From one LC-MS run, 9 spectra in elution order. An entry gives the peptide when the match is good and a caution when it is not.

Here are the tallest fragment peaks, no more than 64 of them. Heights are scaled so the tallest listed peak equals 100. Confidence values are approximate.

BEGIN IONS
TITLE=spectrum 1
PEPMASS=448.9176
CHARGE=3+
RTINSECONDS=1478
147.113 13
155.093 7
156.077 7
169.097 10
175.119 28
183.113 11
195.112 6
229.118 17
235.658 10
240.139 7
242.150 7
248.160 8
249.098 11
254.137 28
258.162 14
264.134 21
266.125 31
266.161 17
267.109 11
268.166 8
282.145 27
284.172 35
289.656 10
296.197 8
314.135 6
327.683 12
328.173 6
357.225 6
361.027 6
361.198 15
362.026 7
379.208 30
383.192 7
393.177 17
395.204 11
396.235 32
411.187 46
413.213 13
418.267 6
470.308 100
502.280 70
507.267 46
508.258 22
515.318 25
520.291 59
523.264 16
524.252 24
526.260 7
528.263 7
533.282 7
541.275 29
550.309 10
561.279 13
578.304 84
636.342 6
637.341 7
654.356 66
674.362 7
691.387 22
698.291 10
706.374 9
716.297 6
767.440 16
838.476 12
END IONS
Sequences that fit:
#1 HQLQALLQEHK: 0.99
PTMs: none
Elemental formula: C59H97N19O17
Backbone bonds with an ion: 9 of 10
Neutral mass: 1343.731 Da
Order not shown by the fragments: H1-Q2
Assignments: {"b5": 578.304, "y5": 654.356, "b4": 507.267, "y2": 284.172, "b2": 266.125, "b3": 379.208, "y4": 541.275, "b4^2": 254.137, "b6": 691.387, "y2-H2O": 266.161, "y6": 767.440, "y4-H2O": 523.264, "b3-H2O": 361.198, "y3": 413.213, "y1": 147.113, "b5-NH3": 561.279, "y5^2": 327.683, "y7": 838.476, "internal EH": 267.109, "y3-H2O": 395.204, "b2-NH3": 249.098, "b5^2": 289.656, "a5": 550.309, "b6-NH3": 674.362, "internal QL": 242.150, "y5-H2O": 636.342}

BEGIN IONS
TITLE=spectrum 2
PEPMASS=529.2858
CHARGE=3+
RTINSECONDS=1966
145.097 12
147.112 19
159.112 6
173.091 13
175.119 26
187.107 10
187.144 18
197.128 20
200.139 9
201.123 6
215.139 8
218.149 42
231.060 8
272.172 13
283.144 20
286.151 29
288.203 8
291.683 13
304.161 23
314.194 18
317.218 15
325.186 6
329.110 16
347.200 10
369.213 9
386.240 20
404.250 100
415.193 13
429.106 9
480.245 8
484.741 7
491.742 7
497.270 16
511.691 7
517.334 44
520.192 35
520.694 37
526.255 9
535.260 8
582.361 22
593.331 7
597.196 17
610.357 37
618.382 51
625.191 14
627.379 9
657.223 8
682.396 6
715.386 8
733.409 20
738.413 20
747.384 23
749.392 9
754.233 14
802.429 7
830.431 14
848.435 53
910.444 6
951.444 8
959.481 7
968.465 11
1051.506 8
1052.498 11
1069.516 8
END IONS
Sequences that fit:
#1 ENSGLQPIETLSAVK: 0.75
#2 something unlisted: 0.25
Neutral mass: 1584.836 Da
Assignments: {"y4": 404.250, "y6": 618.382, "y5": 517.334, "y4-H2O": 386.240, "y1": 147.112, "y3": 317.218, "b9": 968.465, "b10-NH3": 1052.498, "b10-H2O": 1051.506, "b10": 1069.516, "b9-NH3": 951.444, "y3^2": 159.112}

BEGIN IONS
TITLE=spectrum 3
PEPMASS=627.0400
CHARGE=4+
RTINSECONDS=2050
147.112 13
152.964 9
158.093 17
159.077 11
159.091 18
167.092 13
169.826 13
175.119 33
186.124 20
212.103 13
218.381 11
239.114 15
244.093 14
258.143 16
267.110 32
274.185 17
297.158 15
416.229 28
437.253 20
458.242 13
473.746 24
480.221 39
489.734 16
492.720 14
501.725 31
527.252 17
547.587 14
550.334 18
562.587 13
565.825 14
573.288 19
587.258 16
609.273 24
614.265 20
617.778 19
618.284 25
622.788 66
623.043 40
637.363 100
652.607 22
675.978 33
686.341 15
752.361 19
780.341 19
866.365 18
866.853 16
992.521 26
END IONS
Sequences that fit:
#1 HENVPNSSHVDVEDDGHSIYVR: 0.99
PTMs: none
Elemental formula: C105H157N33O39
Backbone bonds with an ion: 12 of 21
Neutral mass: 2504.131 Da
Order not shown by the fragments: H1-E2, N3-V4, P5-S8, V10-D14
Assignments: {"y5": 637.363, "precursor-NH3^4": 622.788, "precursor-NH3^4+i": 623.043, "b4": 480.221, "y1": 175.119, "y18^3": 675.978, "b2": 267.110, "b9^2": 501.725, "y7^2": 416.229, "y8^2": 473.746, "b18^3": 652.607, "y3": 437.253, "y13^2": 752.361, "b14^2": 780.341, "y4": 550.334, "b16^2": 866.365, "y1-NH3": 158.093, "y2": 274.185, "y10-NH3^2": 587.258, "a2": 239.114, "internal EN": 244.093, "b9-H2O^2": 492.720, "y14^3": 547.587, "internal PN": 212.103}

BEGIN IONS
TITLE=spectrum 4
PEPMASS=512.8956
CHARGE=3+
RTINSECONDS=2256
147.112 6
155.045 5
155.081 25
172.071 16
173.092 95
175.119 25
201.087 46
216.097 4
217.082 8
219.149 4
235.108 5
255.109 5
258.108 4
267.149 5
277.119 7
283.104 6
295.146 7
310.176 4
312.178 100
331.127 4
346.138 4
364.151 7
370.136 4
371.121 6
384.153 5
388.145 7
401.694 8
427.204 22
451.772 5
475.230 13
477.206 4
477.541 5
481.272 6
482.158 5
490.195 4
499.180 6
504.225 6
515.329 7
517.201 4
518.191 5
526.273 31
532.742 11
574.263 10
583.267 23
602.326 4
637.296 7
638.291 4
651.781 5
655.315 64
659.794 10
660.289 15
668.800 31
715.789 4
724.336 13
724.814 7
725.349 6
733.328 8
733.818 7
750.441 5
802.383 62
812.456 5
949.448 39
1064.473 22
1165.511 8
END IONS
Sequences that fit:
#1 AEGNTDFFEVDHR: 0.99
PTMs: none
Elemental formula: C66H93N19O24
Backbone bonds with an ion: 12 of 12
Neutral mass: 1535.665 Da
Order not shown by the fragments: none
Assignments: {"y2": 312.178, "a2": 173.092, "y5": 655.315, "y6": 802.383, "b2": 201.087, "y7": 949.448, "y11^2": 668.800, "y4": 526.273, "y1": 175.119, "y9^2": 583.267, "y3": 427.204, "y8": 1064.473, "internal GN": 172.071, "y11-NH3^2": 660.289, "y7^2": 475.230, "y8^2": 532.742, "y11-H2O^2": 659.794, "y9-H2O^2": 574.263, "y6^2": 401.694, "internal TD": 217.082, "y12^2": 733.328, "internal GNTD": 388.145, "y12-NH3^2": 724.814, "internal TDF": 364.151, "internal FF": 295.146, "internal FE": 277.119, "internal FF-CO": 267.149, "y5-NH3": 638.291, "b3": 258.108, "internal NT": 216.097, "internal TDF-H2O": 346.138, "internal NTD": 331.127}

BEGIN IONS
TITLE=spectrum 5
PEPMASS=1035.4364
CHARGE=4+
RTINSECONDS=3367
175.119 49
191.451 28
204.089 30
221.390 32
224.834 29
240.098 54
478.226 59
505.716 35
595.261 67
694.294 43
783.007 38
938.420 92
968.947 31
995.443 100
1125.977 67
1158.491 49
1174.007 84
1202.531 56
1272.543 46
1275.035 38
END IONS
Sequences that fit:
#1 EQNSSGEKEN(deam)GTVDDGSGPPDSPTHVEDNYGPFSETSDR: 0.40
#2 EQN(deam)SSGEKENGTVDDGSGPPDSPTHVEDNYGPFSETSDR: 0.05
#3 EQNSSGEKENGTVDDGSGPPDSPTHVEDNYGPFSETSDR at M+1: 0.05
#4 something unlisted: 0.50
The extra dalton could be deamidation or an isotope peak.
Neutral mass: 4137.716 Da
Assignments, taking the likeliest candidate: {"y9": 995.443, "y8": 938.420, "y21^2": 1174.007, "y4": 478.226, "y22^2": 1202.531, "b2-H2O": 240.098, "y10": 1158.491, "y1": 175.119, "y11": 1272.543, "y6": 694.294, "y21^3": 783.007}

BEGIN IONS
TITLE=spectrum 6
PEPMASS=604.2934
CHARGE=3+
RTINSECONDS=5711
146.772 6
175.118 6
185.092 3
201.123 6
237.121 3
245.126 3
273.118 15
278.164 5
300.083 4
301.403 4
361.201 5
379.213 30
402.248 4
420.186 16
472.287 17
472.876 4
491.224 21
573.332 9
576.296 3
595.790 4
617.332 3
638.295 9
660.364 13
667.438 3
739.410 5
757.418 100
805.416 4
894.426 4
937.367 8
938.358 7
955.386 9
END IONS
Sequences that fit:
#1 (cam)-SQFAFDDSVPSTPLSR: 0.70
#2 something unlisted: 0.30
Neutral mass: 1809.858 Da
Assignments: {"y7": 757.418, "y7^2": 379.213, "b4": 491.224, "y4": 472.287, "b3": 420.186, "b2": 273.118, "y6": 660.364, "y5": 573.332, "b5": 638.295, "b8": 955.386, "b8-H2O": 937.367, "b8-NH3": 938.358, "y1": 175.118, "internal LS": 201.123, "y5-H2O^2": 278.164, "y7-H2O": 739.410, "internal PS": 185.092, "a2": 245.126}

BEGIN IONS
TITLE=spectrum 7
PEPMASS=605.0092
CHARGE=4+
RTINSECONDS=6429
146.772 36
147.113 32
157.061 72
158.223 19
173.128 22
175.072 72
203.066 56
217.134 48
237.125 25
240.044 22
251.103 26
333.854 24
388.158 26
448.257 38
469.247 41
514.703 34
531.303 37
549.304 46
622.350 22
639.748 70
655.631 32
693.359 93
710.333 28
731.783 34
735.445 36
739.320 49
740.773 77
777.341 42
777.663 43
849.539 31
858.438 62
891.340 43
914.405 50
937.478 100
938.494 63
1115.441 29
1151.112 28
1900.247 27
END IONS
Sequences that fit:
#1 SDYSHGFGFDDHDPFGSTGPFK: 0.90
PTMs: none
Elemental formula: C110H141N27O36
Backbone bonds with an ion: 10 of 21
Neutral mass: 2416.008 Da
Order not shown by the fragments: Y3-S4, G6-D13, P14-F15, G19-F21
Assignments: {"y9": 937.478, "y7": 693.359, "b13^2": 740.773, "a2": 175.072, "b2": 203.066, "y17^2": 914.405, "y5": 549.304, "b16^2": 891.340, "y21^3": 777.341, "y9^2": 469.247, "y4": 448.257, "y1": 147.113, "y18^3": 655.631, "internal YS": 251.103}

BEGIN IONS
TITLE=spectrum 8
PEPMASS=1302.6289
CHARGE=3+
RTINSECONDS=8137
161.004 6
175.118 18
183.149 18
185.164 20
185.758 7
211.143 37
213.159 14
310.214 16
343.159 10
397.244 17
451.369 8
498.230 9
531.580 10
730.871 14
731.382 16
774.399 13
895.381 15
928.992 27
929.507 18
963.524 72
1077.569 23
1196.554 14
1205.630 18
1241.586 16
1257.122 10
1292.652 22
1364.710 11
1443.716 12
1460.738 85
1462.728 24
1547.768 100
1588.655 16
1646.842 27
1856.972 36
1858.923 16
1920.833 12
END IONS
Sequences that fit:
#1 VIGEDAYSTEHETSSNSLQ(deam)PLVSPASGANPGSSLSFLR: 0.40
#2 VIGEDAYSTEHETSSN(deam)SLQPLVSPASGANPGSSLSFLR: 0.25
#3 VIGEDAYSTEHETSSNSLQPLVSPASGANPGSSLSFLR at M+1: 0.25
The extra dalton could be deamidation or an isotope peak.
Neutral mass: 3904.865 Da
Assignments, taking the likeliest candidate: {"y16": 1547.768, "y15": 1460.738, "y9": 963.524, "internal PL": 211.143, "y19": 1856.972, "y17": 1646.842, "y19^2": 928.992, "y10": 1077.569, "y13": 1292.652, "a2": 185.164, "y1": 175.118, "internal PL-CO": 183.149, "y12": 1205.630, "internal PLVS": 397.244, "internal PLV": 310.214, "b15-H2O": 1588.655, "b17-H2O^2": 895.381, "y15^2": 730.871, "b2": 213.159, "y16^2": 774.399, "b18": 1920.833, "y15-NH3": 1443.716, "internal SPAS": 343.159, "internal PASGAN": 498.230}

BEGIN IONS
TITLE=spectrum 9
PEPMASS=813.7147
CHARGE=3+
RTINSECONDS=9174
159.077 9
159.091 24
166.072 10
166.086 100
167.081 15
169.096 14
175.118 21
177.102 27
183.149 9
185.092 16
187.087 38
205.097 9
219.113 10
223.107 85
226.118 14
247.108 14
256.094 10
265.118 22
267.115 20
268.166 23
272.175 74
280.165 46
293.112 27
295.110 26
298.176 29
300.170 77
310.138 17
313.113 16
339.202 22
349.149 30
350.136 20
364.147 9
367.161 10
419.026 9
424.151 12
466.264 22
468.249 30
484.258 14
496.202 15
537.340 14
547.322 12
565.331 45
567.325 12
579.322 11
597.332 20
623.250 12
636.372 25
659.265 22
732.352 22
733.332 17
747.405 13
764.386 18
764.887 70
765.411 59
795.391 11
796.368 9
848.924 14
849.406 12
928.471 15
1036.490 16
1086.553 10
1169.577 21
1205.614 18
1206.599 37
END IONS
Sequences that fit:
#1 LWPSLPAVAEYTGTYMYEGSGF: 0.90
PTMs: none
Elemental formula: C115H159N23O34S
Backbone bonds with an ion: 9 of 21
Neutral mass: 2438.122 Da
Order not shown by the fragments: L1-W2, P3-S4, P6-M16
Assignments: {"y1": 166.086, "y2": 223.107, "b2": 300.170, "a2": 272.175, "internal PSL-H2O": 280.165, "internal PSLPAV": 565.331, "y4-H2O": 349.149, "internal PSL": 298.176, "W immonium": 159.091, "internal PAV": 268.166, "y6": 659.265, "internal PAVA": 339.202, "internal PSLPA": 466.264, "internal YEG": 350.136, "b5": 597.332, "y3": 310.138, "y5": 496.202, "b4": 484.258, "internal MYE": 424.151, "b5-H2O": 579.322, "y4": 367.161, "internal AEY": 364.147, "y2-H2O": 205.097}

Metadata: Species sampled: Arabidopsis thaliana. Purified TPLATE complex crosslinked with DSSO in solution, reduced, alkylated, Trypsin/LysC digested; nanoLC on 50 cm μPAC C18 column, Orbitrap Fusion Lumos data-dependent acquisition with stepped HCD. The proteins underwent trypsin digestion.